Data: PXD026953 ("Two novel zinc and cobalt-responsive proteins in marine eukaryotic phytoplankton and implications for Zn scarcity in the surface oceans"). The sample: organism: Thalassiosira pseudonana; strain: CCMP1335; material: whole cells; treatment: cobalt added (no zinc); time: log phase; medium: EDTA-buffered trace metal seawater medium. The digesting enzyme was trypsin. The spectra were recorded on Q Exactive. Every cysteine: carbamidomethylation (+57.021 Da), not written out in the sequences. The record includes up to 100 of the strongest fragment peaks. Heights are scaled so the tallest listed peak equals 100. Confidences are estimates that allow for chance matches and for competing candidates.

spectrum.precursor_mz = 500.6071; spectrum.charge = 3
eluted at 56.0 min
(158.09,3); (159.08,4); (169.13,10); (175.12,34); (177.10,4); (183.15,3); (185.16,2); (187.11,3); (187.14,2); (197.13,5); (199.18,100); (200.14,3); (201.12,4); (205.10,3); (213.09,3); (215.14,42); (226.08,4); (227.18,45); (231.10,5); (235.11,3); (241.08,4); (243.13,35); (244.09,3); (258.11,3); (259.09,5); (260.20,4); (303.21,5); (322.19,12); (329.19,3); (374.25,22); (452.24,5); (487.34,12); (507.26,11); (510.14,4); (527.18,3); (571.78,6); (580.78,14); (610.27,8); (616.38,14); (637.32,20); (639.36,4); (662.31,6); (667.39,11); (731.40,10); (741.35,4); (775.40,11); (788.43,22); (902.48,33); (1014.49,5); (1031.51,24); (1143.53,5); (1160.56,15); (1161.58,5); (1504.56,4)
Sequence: ILLEENGDEIAKR
Match confidence: 0.99
Mods: none; Chemical formula: C64H110N18O23; Calculated monoisotopic mass: 1498.7991 Da; Precursor mass error: +0.2 ppm; Bond coverage: 11 of 12; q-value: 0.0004; Protein: SSD domain-containing protein (THAPSDRAFT_21161, B8BTM9); Protein positions: 651-663; Measured neutral mass: 1498.799 Da
Fragment assignments:
y_1-NH3 158.09
y_1 175.12
a_2 199.18
int(AK) 200.14
int(LE-CO) 215.14
int(EN-H2O) 226.08
b_2 227.18
int(EE-CO) 231.10
int(EE-H2O) 241.08
int(LE) 243.13
int(EN) 244.09
int(EE) 259.09
y_2 303.21
y_3 374.25
y_4 487.34
y_9-H2O²⁺ 507.26
y_10-H2O²⁺ 571.78
y_10²⁺ 580.78
y_5 616.38
y_11²⁺ 637.32
y_6 731.40
y_7 788.43
y_8 902.48
y_9-NH3 1014.49
y_9 1031.51
y_10-NH3 1143.53
y_10 1160.56